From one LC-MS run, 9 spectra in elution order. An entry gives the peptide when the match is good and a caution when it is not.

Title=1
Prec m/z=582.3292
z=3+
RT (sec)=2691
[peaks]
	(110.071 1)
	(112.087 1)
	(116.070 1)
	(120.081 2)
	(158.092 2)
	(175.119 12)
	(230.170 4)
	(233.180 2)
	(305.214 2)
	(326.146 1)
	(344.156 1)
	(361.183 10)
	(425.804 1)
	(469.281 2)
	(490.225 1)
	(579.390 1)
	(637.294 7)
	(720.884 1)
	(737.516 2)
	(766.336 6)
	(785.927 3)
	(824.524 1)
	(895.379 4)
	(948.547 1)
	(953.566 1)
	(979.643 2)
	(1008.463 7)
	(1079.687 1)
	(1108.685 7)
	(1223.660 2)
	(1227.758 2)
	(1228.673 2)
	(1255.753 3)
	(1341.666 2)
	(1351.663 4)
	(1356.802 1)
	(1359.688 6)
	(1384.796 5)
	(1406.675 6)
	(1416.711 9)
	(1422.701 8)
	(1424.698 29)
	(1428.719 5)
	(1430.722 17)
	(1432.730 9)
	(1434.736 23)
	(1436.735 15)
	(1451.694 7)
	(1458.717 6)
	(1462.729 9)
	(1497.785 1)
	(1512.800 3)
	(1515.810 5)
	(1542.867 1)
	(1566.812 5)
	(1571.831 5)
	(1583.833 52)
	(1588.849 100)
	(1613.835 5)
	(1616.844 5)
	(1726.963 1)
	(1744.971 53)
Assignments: [(1744.971, "precursor"), (175.119, "y1"), (361.183, "y3"), (1008.463, "y8"), (637.294, "y5"), (1108.685, "b4"), (766.336, "y6"), (1384.796, "b6"), (895.379, "y7"), (1255.753, "b5"), (785.927, "b8++"), (979.643, "b3"), (158.092, "y1-NH3"), (120.081, "imm F"), (737.516, "b1"), (1227.758, "a5"), (305.214, "intact tag"), (1356.802, "a6"), (112.087, "imm R-NH3"), (490.225, "y4"), (344.156, "y3-NH3"), (425.804, "b2++")]
Suggested sequence: [+304.2071]-K[+304.2071]LEEFEGER (confident)

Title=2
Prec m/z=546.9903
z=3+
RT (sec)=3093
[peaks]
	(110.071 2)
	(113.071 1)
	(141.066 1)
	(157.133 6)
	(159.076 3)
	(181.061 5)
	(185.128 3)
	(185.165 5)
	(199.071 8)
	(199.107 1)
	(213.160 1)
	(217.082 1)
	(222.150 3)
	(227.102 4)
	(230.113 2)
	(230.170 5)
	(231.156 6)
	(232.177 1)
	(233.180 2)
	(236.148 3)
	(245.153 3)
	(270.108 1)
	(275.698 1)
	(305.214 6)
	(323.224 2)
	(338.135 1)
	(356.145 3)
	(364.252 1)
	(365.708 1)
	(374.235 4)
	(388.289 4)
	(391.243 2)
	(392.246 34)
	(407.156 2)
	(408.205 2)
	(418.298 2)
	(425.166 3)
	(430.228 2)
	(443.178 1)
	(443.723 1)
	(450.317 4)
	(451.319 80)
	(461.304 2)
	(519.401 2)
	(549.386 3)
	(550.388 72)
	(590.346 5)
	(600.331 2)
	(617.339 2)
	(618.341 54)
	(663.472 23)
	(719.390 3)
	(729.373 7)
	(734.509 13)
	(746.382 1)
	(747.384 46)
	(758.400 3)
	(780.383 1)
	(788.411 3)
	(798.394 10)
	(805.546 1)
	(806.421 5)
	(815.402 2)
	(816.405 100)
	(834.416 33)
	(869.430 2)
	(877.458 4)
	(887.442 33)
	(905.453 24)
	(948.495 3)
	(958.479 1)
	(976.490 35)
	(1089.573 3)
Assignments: [(816.405, "b5-H2O"), (451.319, "y1"), (550.388, "y2"), (618.341, "b3"), (747.384, "b4"), (976.490, "b7"), (392.246, "b1"), (834.416, "b5"), (887.442, "b6-H2O"), (905.453, "b6"), (663.472, "y3"), (734.509, "y4"), (199.071, "ES-H2O internal"), (729.373, "b4-H2O"), (305.214, "intact tag"), (157.133, "AL-CO internal"), (806.421, "a5"), (185.165, "LV-CO internal"), (590.346, "a3"), (877.458, "a6"), (227.102, "PE internal"), (356.145, "PEE internal"), (948.495, "a7"), (185.128, "AL internal"), (159.076, "SA internal"), (1089.573, "b8"), (719.390, "a4"), (600.331, "b3-H2O"), (230.113, "SAA internal"), (461.304, "a2"), (958.479, "b7-H2O"), (805.546, "y5"), (338.135, "PEE-H2O internal"), (213.160, "LV internal"), (443.178, "PEES internal"), (275.698, "y2++"), (364.252, "a1"), (199.107, "PE-CO internal"), (141.066, "SA-H2O internal"), (217.082, "ES internal")]
Suggested sequence: [+304.2071]-SPEESAALVK[+304.2071] (confident)

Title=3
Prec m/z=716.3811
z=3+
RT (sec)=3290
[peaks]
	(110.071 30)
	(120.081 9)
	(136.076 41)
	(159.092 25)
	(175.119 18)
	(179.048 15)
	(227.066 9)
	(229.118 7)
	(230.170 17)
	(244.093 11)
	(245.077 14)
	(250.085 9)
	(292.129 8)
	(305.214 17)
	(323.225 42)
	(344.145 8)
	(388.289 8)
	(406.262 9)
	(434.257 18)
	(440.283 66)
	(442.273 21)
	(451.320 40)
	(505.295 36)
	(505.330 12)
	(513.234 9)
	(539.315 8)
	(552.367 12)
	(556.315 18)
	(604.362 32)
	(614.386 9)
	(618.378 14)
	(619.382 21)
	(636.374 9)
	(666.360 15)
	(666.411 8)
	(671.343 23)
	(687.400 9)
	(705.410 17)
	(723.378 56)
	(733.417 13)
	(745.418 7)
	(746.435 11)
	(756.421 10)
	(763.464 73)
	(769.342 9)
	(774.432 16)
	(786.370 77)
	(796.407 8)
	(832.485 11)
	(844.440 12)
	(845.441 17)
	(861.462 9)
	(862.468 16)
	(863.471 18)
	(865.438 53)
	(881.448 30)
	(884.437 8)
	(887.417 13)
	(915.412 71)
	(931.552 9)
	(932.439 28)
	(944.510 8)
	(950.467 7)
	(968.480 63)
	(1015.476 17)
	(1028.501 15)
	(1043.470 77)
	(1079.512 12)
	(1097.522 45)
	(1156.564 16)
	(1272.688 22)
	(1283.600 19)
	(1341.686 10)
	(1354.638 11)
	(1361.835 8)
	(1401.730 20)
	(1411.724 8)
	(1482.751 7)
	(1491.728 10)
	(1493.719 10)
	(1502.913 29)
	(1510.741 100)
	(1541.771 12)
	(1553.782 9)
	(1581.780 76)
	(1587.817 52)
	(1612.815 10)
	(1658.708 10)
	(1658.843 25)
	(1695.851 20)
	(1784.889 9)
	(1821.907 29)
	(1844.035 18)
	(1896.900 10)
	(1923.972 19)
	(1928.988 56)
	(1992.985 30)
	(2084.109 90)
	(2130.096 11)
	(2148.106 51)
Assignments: [(763.464, "y4"), (865.438, "b5"), (136.076, "imm Y"), (451.320, "y1"), (604.362, "b3"), (434.257, "b1"), (705.410, "b4"), (305.214, "intact tag"), (1156.564, "b7"), (1028.501, "b6"), (552.367, "y2"), (746.435, "y4-NH3"), (687.400, "b4-H2O"), (406.262, "a1"), (666.411, "y3")]
Suggested sequence: [+304.2071]-ELGTC[+57.0215]YQVEPNTK[+304.2071] (confident)

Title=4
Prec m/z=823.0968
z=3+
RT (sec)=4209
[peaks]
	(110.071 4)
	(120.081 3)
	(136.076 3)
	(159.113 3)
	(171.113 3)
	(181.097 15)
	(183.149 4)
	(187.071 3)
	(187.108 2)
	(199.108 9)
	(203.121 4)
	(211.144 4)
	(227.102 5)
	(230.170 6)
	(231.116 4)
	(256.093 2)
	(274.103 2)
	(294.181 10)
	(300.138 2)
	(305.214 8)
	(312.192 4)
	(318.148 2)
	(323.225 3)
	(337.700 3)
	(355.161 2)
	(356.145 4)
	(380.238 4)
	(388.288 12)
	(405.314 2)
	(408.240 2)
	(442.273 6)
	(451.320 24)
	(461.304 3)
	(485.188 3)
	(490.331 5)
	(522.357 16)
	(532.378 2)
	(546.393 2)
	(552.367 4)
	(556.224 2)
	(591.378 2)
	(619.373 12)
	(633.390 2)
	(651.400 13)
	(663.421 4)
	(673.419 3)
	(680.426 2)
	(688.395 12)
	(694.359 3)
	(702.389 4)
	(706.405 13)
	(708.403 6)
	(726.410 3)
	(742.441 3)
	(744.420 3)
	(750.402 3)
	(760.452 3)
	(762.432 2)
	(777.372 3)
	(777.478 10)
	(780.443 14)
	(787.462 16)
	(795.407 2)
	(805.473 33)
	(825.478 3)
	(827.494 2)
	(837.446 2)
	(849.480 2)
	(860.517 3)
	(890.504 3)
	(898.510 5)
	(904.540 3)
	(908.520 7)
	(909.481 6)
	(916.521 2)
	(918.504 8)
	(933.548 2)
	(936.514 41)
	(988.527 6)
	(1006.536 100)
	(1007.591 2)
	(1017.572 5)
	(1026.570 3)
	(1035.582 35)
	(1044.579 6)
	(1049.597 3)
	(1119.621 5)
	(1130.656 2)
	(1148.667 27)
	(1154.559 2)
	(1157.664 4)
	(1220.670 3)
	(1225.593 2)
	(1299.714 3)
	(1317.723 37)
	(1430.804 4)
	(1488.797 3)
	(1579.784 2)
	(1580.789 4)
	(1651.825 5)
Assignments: [(451.320, "y1"), (305.214, "intact tag"), (1044.579, "b6"), (442.273, "b1"), (898.510, "b5-H2O"), (552.367, "y2"), (702.389, "b3"), (110.071, "imm H"), (1157.664, "b7"), (1026.570, "b6-H2O"), (136.076, "imm Y"), (120.081, "imm F"), (827.494, "y4"), (916.521, "b5"), (408.240, "b4++"), (680.426, "y3")]
Suggested sequence: [+304.2071]-HPYLTQLYC[+57.0215]C[+57.0215]FQTK[+304.2071] (probable)

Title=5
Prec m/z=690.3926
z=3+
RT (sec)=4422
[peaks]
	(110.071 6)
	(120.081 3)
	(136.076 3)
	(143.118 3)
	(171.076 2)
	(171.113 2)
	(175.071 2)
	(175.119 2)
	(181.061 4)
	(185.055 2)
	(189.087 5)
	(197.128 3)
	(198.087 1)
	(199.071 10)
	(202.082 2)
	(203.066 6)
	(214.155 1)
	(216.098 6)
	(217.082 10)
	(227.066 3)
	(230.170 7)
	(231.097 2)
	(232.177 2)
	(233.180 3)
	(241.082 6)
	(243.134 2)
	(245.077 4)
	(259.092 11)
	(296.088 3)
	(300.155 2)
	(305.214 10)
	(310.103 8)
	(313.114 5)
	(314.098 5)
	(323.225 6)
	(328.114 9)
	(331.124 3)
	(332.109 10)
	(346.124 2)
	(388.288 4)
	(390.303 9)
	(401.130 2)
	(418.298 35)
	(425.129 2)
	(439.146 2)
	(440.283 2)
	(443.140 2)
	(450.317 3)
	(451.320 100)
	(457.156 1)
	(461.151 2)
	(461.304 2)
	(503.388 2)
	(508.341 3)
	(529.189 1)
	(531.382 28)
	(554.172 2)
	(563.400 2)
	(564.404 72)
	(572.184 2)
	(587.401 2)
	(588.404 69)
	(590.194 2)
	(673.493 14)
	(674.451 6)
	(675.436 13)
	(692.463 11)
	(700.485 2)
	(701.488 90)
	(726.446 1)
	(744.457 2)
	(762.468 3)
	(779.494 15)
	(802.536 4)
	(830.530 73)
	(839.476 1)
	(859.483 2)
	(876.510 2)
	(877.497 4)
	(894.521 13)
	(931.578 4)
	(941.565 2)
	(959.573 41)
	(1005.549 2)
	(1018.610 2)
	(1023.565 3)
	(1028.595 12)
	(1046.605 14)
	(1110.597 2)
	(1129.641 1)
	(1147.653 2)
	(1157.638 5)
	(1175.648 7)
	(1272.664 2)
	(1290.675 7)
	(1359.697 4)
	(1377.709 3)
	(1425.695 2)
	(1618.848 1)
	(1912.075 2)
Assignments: [(451.320, "y1"), (701.488, "b4"), (830.530, "b5"), (564.404, "y2"), (588.404, "b3"), (959.573, "b6"), (418.298, "b1"), (531.382, "b2"), (779.494, "y4"), (673.493, "a4"), (1046.605, "b7"), (894.521, "y5"), (675.436, "y3-NH3"), (1028.595, "b7-H2O"), (259.092, "EE internal"), (692.463, "y3"), (217.082, "ES internal"), (199.071, "ES-H2O internal"), (332.109, "SED internal"), (305.214, "intact tag"), (328.114, "EES-H2O internal"), (390.303, "a1"), (1175.648, "b8"), (1290.675, "b9"), (216.098, "SQ internal"), (241.082, "EE-H2O internal"), (674.451, "y3-H2O"), (203.066, "DS internal"), (189.087, "ES-CO internal"), (314.098, "SED-H2O internal"), (1157.638, "b8-H2O"), (313.114, "DSQ-H2O internal"), (1359.697, "b10-H2O"), (931.578, "a6"), (802.536, "a5"), (245.077, "ED internal"), (877.497, "y5-NH3"), (1377.709, "b10"), (762.468, "y4-NH3"), (331.124, "DSQ internal"), (143.118, "IG-CO internal"), (1023.565, "y6"), (227.066, "ED-H2O internal"), (1272.664, "b9-H2O"), (461.151, "ESED internal"), (175.071, "DS-CO internal"), (171.113, "IG internal"), (1110.597, "y7"), (243.134, "IE internal"), (1005.549, "y6-H2O"), (300.155, "GIE internal"), (346.124, "EES internal"), (941.565, "b6-H2O"), (231.097, "EE-CO internal"), (1147.653, "a8"), (876.510, "y5-H2O"), (185.055, "DS-H2O internal"), (503.388, "a2"), (1018.610, "a7"), (1618.848, "b12"), (198.087, "SQ-H2O internal")]
Suggested sequence: [+304.2071]-IIGIEESEDSQLK[+304.2071] (possible) / [+304.2071]-ILGIEESEDSQLK[+304.2071] (unlikely)

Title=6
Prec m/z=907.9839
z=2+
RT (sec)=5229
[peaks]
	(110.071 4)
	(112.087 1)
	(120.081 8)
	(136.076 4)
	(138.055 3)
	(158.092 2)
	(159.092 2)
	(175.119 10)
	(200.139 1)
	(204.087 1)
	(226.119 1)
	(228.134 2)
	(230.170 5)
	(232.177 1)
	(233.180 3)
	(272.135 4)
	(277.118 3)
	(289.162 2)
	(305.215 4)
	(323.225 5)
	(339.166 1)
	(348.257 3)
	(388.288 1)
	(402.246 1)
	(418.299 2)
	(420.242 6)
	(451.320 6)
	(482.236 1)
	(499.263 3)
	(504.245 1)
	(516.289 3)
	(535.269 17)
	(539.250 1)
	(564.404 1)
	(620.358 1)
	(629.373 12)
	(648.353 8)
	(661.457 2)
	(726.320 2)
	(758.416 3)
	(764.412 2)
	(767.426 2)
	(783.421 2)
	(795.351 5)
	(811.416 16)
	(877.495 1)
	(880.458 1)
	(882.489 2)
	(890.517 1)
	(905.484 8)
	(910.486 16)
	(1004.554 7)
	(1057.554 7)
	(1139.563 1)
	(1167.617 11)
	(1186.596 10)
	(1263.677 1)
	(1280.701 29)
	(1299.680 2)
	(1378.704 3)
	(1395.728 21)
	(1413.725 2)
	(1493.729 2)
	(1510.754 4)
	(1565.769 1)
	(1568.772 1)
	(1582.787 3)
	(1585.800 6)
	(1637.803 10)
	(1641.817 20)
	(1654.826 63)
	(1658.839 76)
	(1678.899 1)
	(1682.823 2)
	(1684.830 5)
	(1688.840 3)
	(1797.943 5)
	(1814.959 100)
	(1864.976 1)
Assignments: [(1814.959, "precursor"), (1280.701, "y10"), (1395.728, "y11"), (535.269, "b2"), (910.486, "b5"), (811.416, "b4"), (629.373, "y5"), (1167.617, "y9"), (1186.596, "b7"), (175.119, "y1"), (648.353, "b3"), (120.081, "imm F"), (905.484, "y7"), (1004.554, "y8"), (1057.554, "b6"), (420.242, "b1"), (136.076, "imm Y"), (305.215, "intact tag"), (272.135, "y2-NH3"), (516.289, "y4"), (758.416, "y6"), (499.263, "y4-NH3"), (1378.704, "y11-NH3"), (783.421, "a4"), (1299.680, "b8"), (1413.725, "b9"), (289.162, "y2"), (882.489, "a5"), (158.092, "y1-NH3"), (402.246, "y3"), (620.358, "a3"), (539.250, "YVFE internal"), (1263.677, "y10-NH3"), (112.087, "imm R-NH3"), (504.245, "FEIN internal")]
Suggested sequence: [+304.2071]-DDIYVFEININR (confident)

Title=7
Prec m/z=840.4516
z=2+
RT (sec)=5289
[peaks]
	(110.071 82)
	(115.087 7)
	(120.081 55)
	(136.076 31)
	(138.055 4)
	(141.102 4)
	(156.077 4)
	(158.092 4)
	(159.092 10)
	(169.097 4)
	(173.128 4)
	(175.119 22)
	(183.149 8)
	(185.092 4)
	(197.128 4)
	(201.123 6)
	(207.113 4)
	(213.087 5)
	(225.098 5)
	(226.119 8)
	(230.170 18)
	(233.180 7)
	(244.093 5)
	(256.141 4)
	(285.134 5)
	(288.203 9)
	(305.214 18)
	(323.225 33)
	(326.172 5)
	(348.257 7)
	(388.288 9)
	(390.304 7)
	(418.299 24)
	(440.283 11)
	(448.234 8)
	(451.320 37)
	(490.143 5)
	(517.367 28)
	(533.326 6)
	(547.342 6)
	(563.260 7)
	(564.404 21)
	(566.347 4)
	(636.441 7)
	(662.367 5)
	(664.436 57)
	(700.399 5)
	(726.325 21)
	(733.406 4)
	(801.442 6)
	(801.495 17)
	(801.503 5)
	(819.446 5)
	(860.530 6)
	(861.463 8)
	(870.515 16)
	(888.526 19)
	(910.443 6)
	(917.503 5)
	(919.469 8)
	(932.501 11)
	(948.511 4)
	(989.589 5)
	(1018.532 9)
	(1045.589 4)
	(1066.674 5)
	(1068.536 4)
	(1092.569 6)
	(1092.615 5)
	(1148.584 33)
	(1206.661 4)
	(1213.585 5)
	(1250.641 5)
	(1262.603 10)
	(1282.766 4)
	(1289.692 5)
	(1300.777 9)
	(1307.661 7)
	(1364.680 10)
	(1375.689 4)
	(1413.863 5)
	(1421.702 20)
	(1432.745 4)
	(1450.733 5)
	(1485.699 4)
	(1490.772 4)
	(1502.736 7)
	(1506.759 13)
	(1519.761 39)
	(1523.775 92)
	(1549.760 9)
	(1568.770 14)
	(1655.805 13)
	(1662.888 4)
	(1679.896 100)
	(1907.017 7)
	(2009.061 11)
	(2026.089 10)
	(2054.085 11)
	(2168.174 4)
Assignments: [(1679.896, "precursor"), (418.299, "b1"), (175.119, "y1"), (305.214, "intact tag"), (932.501, "b6"), (1262.603, "y11"), (1018.532, "y9"), (288.203, "y2"), (861.463, "b5"), (390.304, "a1"), (533.326, "b2"), (819.446, "y7"), (662.367, "b3"), (733.406, "b4"), (1045.589, "b7"), (158.092, "y1-NH3")]
Suggested sequence: [+304.2071]-LDEAQAIMSELR (probable)

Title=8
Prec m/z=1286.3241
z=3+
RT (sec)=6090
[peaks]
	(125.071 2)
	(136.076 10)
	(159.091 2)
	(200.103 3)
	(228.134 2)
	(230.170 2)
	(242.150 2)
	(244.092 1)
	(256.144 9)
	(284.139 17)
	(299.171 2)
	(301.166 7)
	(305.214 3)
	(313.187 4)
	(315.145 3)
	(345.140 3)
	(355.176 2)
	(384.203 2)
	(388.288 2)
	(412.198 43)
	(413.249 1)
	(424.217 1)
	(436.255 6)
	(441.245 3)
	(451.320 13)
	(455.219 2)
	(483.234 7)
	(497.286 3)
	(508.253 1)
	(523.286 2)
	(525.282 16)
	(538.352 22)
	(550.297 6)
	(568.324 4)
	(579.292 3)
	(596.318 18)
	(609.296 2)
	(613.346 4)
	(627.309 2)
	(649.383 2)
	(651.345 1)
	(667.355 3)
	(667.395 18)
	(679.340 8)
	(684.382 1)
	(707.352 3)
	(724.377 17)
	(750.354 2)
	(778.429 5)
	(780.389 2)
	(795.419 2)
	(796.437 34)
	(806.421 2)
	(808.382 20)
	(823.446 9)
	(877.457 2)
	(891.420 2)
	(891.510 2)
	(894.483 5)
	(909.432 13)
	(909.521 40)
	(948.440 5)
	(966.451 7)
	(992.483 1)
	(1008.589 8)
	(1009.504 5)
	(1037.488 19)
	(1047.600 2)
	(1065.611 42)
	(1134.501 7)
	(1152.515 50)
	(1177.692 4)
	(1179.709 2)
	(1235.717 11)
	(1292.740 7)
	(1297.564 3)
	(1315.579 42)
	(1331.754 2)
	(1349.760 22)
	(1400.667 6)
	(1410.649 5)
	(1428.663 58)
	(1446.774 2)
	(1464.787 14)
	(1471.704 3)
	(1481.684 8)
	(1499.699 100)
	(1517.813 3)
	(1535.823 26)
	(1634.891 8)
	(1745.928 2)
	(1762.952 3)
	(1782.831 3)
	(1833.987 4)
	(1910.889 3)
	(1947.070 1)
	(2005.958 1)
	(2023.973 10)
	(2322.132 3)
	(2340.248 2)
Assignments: [(1499.699, "b11"), (1428.663, "b10"), (1152.515, "b8"), (412.198, "PWQ internal"), (1065.611, "y7"), (1315.579, "b9"), (909.521, "y5"), (796.437, "y4"), (1535.823, "y13"), (1349.760, "y11"), (538.352, "y2"), (808.382, "b4"), (1037.488, "b7"), (667.395, "y3"), (596.318, "PWQLA internal"), (724.377, "y12-NH3++"), (284.139, "PW internal"), (525.282, "PWQL internal"), (1464.787, "y12"), (451.320, "y1"), (909.432, "b5"), (1235.717, "y9"), (2023.973, "b15"), (136.076, "imm Y"), (256.144, "PW-CO internal"), (1008.589, "y6"), (1481.684, "b11-H2O"), (679.340, "b3"), (1634.891, "y14"), (1292.740, "y10"), (966.451, "b6"), (483.234, "APWQ internal"), (1134.501, "b8-H2O"), (550.297, "b2"), (436.255, "b1"), (1400.667, "a10"), (948.440, "b6-H2O"), (1410.649, "b10-H2O"), (778.429, "y4-H2O"), (313.187, "QLA internal"), (1833.987, "y16"), (1471.704, "a11"), (315.145, "WQ internal"), (1910.889, "b14"), (1297.564, "b9-H2O"), (1782.831, "b13"), (1517.813, "y13-H2O"), (1762.952, "y15"), (2322.132, "b18"), (441.245, "QLAQ internal"), (200.103, "AQ internal"), (345.140, "TGAD internal"), (305.214, "intact tag"), (891.420, "b5-H2O"), (1745.928, "y15-NH3"), (780.389, "a4"), (159.091, "imm W"), (649.383, "y3-H2O"), (242.150, "QL internal"), (1446.774, "y12-H2O"), (299.171, "AQV internal"), (2340.248, "y20-H2O"), (1047.600, "y7-H2O"), (891.510, "y5-H2O"), (1331.754, "y11-H2O"), (355.176, "APW internal"), (228.134, "QV internal"), (244.092, "NE internal"), (651.345, "a3"), (2005.958, "b15-H2O"), (1947.070, "y17")]
Suggested sequence: [+304.2071]-MNEETGADYLAPWQLAQVADGGGLGVIEESK[+304.2071] (confident)

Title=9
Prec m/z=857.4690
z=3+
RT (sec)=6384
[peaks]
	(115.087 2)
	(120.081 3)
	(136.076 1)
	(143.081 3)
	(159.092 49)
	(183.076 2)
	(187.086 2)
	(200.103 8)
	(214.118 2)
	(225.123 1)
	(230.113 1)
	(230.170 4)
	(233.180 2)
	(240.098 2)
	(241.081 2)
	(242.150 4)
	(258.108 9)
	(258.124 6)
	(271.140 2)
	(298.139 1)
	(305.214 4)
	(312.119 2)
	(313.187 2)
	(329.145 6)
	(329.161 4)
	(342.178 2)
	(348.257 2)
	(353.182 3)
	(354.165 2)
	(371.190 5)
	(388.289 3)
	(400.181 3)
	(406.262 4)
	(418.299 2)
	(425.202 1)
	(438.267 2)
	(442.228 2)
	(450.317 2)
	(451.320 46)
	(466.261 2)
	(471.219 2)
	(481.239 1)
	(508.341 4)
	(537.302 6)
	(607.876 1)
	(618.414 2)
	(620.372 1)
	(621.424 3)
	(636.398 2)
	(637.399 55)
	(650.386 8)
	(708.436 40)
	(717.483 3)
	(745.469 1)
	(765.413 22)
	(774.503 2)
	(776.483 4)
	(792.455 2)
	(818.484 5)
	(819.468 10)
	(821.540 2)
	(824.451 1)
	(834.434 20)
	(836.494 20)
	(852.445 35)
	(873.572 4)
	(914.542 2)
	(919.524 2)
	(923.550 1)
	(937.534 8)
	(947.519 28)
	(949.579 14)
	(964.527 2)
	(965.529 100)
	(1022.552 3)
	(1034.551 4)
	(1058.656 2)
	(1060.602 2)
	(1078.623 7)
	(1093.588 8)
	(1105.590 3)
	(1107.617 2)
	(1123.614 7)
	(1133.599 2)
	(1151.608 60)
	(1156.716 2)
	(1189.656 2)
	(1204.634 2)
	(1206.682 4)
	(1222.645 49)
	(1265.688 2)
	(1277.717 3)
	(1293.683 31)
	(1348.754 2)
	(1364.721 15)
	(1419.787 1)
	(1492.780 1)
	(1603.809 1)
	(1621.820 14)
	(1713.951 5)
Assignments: [(965.529, "b6"), (1151.608, "b7"), (637.399, "y2"), (1222.645, "b8"), (159.092, "imm W"), (451.320, "y1"), (708.436, "y3"), (852.445, "b5"), (1293.683, "b9"), (947.519, "b6-H2O"), (765.413, "b4"), (836.494, "y4"), (834.434, "b5-H2O"), (1364.721, "b10"), (949.579, "y5"), (1621.820, "b12"), (819.468, "y4-NH3"), (258.108, "QE internal"), (650.386, "b3"), (200.103, "AQ internal"), (937.534, "a6"), (1123.614, "a7"), (1078.623, "y6"), (537.302, "b2"), (329.145, "AQE internal"), (258.124, "WA internal"), (371.190, "QEL internal"), (818.484, "y4-H2O"), (1206.682, "y7"), (305.214, "intact tag"), (406.262, "b1"), (329.161, "WAA internal"), (242.150, "LQ internal"), (400.181, "AAQE internal"), (1277.717, "y8"), (353.182, "QEL-H2O internal"), (143.081, "AA internal"), (1060.602, "y6-H2O"), (1189.656, "y7-NH3"), (271.140, "AAQ internal"), (240.098, "QE-H2O internal"), (1204.634, "b8-H2O"), (342.178, "AAAQ internal"), (1133.599, "b7-H2O"), (442.228, "AQEL internal"), (313.187, "LQA internal"), (115.087, "AA-CO internal"), (1348.754, "y9"), (214.118, "AAA internal"), (1265.688, "a9"), (1603.809, "b12-H2O"), (1492.780, "b11"), (824.451, "a5"), (230.113, "QE-CO internal"), (1419.787, "y10"), (620.372, "y2-NH3")]
Suggested sequence: [+304.2071]-TMLDSLWAAAQELQAWK[+304.2071] (confident)

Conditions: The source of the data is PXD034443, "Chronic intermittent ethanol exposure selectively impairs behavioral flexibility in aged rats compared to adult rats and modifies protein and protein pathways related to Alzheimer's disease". The sample comes from Rattus norvegicus. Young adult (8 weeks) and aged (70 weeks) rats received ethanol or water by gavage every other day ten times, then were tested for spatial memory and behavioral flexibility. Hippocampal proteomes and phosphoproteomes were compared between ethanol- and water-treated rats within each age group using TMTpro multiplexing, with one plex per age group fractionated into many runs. Protease: trypsin. Acquired on Q Exactive HF.